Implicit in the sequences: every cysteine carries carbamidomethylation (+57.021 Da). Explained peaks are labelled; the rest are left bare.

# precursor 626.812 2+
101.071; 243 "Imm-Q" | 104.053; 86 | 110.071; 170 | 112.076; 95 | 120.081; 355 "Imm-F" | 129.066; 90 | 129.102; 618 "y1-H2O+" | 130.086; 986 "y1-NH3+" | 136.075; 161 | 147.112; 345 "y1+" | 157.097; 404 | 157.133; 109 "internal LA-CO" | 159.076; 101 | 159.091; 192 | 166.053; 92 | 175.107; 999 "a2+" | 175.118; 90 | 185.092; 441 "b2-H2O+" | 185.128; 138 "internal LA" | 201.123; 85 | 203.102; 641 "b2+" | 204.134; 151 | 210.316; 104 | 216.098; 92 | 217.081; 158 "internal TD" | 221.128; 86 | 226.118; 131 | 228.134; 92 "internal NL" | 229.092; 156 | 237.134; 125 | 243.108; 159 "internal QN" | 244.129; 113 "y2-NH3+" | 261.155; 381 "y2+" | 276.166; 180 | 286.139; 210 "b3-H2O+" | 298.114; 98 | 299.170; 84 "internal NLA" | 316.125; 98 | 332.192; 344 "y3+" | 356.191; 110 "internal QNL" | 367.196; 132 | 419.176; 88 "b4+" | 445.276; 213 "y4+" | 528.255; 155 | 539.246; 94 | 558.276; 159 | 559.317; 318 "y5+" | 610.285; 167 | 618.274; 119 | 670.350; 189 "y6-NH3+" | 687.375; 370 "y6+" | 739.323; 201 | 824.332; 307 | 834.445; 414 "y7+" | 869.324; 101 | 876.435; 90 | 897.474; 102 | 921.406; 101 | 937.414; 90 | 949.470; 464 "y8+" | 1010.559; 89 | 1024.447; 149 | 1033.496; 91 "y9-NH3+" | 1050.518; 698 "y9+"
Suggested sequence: TTTDFQNLANK (prob. 99%)
Modified residues: none
Elemental formula: C53H85N15O20
Theoretical neutral mass: 1251.6095 Da
Share of listed intensity explained: 66%
Protein: Uncharacterized protein LOC116296722 (LOC116296722, A0A6P8HZ03)
Residues the ladder does not order: none

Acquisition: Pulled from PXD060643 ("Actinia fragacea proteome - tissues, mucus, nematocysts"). The biological source of the sample is Actinia fragacea. Sample details: material: nematocysts; extract: SDT buffer protein extract, trypsin digest. The proteins had been digested by trypsin. Data were collected on Q Exactive HF.